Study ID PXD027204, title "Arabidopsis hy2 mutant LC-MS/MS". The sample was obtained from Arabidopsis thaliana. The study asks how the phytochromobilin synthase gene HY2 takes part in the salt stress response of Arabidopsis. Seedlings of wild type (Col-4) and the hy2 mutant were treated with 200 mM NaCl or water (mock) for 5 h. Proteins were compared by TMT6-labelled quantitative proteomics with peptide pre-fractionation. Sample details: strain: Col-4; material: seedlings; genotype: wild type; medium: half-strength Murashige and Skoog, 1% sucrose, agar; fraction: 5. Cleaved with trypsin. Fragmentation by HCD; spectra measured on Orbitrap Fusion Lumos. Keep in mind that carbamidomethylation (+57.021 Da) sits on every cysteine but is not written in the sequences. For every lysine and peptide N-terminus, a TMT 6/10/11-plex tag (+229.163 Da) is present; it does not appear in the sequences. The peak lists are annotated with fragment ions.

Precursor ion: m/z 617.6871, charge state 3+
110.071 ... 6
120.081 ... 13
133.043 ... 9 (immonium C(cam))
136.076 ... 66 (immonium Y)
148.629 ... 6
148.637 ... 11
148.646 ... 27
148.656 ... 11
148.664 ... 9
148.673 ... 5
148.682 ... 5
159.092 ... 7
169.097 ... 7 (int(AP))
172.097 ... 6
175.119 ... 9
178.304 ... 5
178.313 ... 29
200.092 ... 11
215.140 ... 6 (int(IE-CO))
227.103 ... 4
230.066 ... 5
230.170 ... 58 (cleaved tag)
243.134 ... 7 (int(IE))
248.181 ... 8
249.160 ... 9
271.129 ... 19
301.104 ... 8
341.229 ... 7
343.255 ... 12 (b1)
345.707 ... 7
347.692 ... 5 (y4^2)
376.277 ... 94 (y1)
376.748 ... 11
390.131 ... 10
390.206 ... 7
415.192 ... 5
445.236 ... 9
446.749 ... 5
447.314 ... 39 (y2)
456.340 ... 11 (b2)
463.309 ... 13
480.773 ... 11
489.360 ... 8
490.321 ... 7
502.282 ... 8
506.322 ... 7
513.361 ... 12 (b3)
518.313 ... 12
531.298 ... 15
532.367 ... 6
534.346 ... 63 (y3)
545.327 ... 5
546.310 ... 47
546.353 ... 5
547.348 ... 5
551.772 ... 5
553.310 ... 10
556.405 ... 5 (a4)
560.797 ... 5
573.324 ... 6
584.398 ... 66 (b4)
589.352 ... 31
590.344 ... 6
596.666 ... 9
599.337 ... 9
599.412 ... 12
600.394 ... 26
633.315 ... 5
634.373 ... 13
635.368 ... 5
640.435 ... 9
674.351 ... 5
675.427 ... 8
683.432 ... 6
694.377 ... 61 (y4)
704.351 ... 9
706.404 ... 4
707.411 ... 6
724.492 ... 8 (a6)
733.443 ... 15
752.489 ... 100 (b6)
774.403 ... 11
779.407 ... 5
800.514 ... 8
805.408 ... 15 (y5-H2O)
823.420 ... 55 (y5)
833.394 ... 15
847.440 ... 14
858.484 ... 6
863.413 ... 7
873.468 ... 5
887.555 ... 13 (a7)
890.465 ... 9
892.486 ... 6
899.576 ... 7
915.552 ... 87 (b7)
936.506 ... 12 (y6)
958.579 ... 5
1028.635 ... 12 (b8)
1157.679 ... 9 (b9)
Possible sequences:
* LIGAPAYIECSAK (confident, 99%)
Elemental formula: C78[13C]8H141N17[15N]2O23S | Theoretical neutral mass: 1850.0378 Da | Precursor mass error: +0.9 ppm | Cleavages seen: 11 of 12 | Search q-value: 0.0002 | Protein match: Rac-like GTP-binding protein ARAC3 (ARAC3, Q38912) | Residues: 149-161 | Protein's organism: Arabidopsis thaliana | Residues whose order the peaks leave open: P5-A6